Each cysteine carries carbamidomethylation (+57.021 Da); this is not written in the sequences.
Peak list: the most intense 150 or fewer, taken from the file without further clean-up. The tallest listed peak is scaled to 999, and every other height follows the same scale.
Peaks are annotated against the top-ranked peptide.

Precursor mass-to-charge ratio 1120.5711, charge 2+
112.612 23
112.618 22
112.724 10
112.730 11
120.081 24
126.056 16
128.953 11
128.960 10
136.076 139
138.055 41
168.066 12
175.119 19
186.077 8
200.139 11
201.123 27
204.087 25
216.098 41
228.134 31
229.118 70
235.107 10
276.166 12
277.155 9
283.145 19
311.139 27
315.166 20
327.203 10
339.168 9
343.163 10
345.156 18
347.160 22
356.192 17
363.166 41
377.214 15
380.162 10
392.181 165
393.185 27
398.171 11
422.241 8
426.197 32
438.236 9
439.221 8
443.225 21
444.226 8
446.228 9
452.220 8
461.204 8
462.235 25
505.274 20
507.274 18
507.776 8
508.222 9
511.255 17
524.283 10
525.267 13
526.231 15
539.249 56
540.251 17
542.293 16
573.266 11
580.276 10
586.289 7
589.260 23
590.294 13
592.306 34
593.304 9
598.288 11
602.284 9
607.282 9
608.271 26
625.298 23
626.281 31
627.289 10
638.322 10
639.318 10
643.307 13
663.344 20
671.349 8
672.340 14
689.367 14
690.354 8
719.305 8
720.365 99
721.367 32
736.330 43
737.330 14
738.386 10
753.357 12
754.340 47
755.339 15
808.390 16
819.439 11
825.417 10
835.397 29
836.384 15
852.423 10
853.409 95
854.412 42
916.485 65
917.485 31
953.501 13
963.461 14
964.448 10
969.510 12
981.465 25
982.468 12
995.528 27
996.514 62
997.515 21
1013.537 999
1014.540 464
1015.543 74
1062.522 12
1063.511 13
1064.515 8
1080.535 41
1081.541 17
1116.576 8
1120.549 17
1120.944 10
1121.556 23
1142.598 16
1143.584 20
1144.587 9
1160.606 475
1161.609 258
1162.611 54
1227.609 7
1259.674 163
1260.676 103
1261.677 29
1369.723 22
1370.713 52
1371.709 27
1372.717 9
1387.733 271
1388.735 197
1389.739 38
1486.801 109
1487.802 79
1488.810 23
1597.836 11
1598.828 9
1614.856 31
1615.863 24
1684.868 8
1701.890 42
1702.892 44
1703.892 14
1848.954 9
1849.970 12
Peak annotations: 175.119 [y_1 +R] | 276.166 [y_2 +T] | 377.214 [y_3 +T] | 505.274 [y_5 +GA] | 592.306 [y_6 +S] | 663.344 [y_7 +A] | 720.365 [y_8 +G] | 819.439 [y_9 +V] | 916.485 [y_10 +P] | 1013.537 [y_11 +P] | 507.274 [y_11++] | 1160.606 [y_12 +F] | 1259.674 [y_13 +V] | 1387.733 [y_14 +Q] | 1486.801 [y_15 +V] | 1614.856 [y_16 +Q] | 1701.890 [y_17 +S] | 1848.954 [y_18 +F] | 229.118 [b_2 +DL] | 392.181 [b_3 +Y] | 539.249 [b_4 +F] | 626.281 [b_5 +S] | 754.340 [b_6 +Q] | 853.409 [b_7 +V] | 981.465 [b_8 +Q] | 1080.535 [b_9 +V] | 1227.609 [b_10 +F] | 995.528 [y_11-H2O] | 996.514 [y_11-NH3] | 1142.598 [y_12-H2O] | 1143.584 [y_12-NH3] | 1369.723 [y_14-H2O] | 1370.713 [y_14-NH3] | 1597.836 [y_16-NH3] | 1684.868 [y_17-NH3] | 608.271 [b_5-H2O] | 736.330 [b_6-H2O] | 835.397 [b_7-H2O] | 836.384 [b_7-NH3] | 963.461 [b_8-H2O] | 964.448 [b_8-NH3] | 1062.522 [b_9-H2O] | 1063.511 [b_9-NH3] | 201.123 [a_2] | 511.255 [a_4] | 598.288 [a_5] | 825.417 [a_7] | 200.139 [int. QV-CO] | 216.098 [int. SQ] | 228.134 [int. QV] | 235.107 [int. FS] | 277.155 [int. LY] | 283.145 [int. YF-CO] | 311.139 [int. YF] | 315.166 [int. SQV] | 327.203 [int. VQV] | 345.156 [int. FSQ-H2O] | 356.192 [int. QVQ] | 363.166 [int. FSQ] | 380.162 [int. YFS-H2O] | 398.171 [int. YFS] | 422.241 [int. PPVGA] | 443.225 [int. SQVQ] | 462.235 [int. FSQV] | 526.231 [int. YFSQ] | 120.081 [F immonium] | 136.076 [Y immonium] | 393.185 [b_3 M+1] | 444.226 [int. SQVQ M+1] | 507.776 [y_11++ M+1] | 540.251 [b_4 M+1] | 593.304 [y_6 M+1] | 627.289 [b_5 M+1] | 721.367 [y_8 M+1] | 737.330 [b_6-H2O M+1] | 755.339 [b_6 M+1] | 854.412 [b_7 M+1] | 917.485 [y_10 M+1] | 982.468 [b_8 M+1] | 997.515 [y_11-NH3 M+1] | 1014.540 [y_11 M+1] | 1015.543 [y_11 M+2] | 1064.515 [b_9-NH3 M+1] | 1081.541 [b_9 M+1] | 1144.587 [y_12-NH3 M+1] | 1161.609 [y_12 M+1] | 1162.611 [y_12 M+2] | 1260.676 [y_13 M+1] | 1261.677 [y_13 M+2] | 1371.709 [y_14-NH3 M+1] | 1372.717 [y_14-NH3 M+2] | 1388.735 [y_14 M+1] | 1389.739 [y_14 M+2] | 1487.802 [y_15 M+1] | 1488.810 [y_15 M+2] | 1598.828 [y_16-NH3 M+1] | 1615.863 [y_16 M+1] | 1702.892 [y_17 M+1] | 1703.892 [y_17 M+2] | 1849.970 [y_18 M+1]
Best match: DLYFSQVQVFPPVGASGATTR, 0.99
Modified residues: none
Molecular formula: C102H154N26O31
Explained intensity: 89%
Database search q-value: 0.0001
Organism: Bos taurus
Order taken from the database: D1-L2, G17-A18

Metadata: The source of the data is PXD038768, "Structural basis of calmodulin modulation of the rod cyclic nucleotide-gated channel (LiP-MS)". Sample source (organism): Bos taurus. Experimental condition: material: rod outer segment membranes. enzyme=trypsin. Instrument = Orbitrap Exploris 480; fragmentation = HCD.